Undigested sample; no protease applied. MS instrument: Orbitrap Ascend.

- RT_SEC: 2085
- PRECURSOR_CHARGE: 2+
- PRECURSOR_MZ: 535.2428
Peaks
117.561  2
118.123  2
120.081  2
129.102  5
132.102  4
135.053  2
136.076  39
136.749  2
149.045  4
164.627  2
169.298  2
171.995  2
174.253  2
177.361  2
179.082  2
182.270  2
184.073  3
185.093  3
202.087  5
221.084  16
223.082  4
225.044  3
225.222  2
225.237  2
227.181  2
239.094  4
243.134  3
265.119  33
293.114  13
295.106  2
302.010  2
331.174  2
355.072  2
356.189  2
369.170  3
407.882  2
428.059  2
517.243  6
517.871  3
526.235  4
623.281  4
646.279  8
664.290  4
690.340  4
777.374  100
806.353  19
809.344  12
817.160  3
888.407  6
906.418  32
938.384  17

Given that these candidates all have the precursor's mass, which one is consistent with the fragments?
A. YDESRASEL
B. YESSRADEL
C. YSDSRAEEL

B (YESSRADEL).

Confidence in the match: near certain, 99%
Assigned peaks:
132.102 y1
136.076 imm Y
243.134 y2-18
265.119 a2
293.114 b2
331.174 internal-SSR
526.235 prec-18^2
623.281 b5
690.340 y6
777.374 y7
809.344 b7
888.407 y8-18
906.418 y8
938.384 b8